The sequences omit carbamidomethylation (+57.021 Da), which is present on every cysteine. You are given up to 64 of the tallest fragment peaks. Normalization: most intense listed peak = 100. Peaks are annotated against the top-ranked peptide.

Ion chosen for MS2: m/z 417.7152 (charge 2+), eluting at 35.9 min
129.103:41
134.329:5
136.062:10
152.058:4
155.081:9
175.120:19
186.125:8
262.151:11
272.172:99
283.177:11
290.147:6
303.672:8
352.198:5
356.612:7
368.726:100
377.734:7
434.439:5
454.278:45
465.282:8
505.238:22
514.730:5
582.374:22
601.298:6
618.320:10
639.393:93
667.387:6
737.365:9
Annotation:
- 155.081: GP internal
- 175.120: y1
- 186.125: b2
- 272.172: y2
- 283.177: b3
- 352.198: b4-98
- 368.726: precursor-98^2+
- 454.278: y4-98
- 465.282: b5-98
Possible identities:
#1 KGPS(+79.97)LPR | 99%
PTMs: phosphorylation on S4; Formula: C33H60N11O12P; Precursor mass error: -0.2 ppm; Matched intensity: 52%; Cleavages seen: 4 of 6; Protein: Ankyrin repeat and MYND domain-containing protein 1 (ANKMY1, Q9P2S6); Organism: Homo sapiens; Residues whose order the peaks leave open: K1-G2, S4-L5

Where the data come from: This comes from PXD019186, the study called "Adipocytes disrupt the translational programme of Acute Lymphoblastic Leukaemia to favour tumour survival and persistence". The sample was obtained from Homo sapiens. Sample conditions: strain: Nalm-6; material: leukaemia cells isolated from co-culture; health: acute lymphoblastic leukaemia; medium: RPMI 1640 with 10% FBS; extract: phosphopeptides (TiO2 enrichment). The protease here was trypsin. Data acquired on Q Exactive.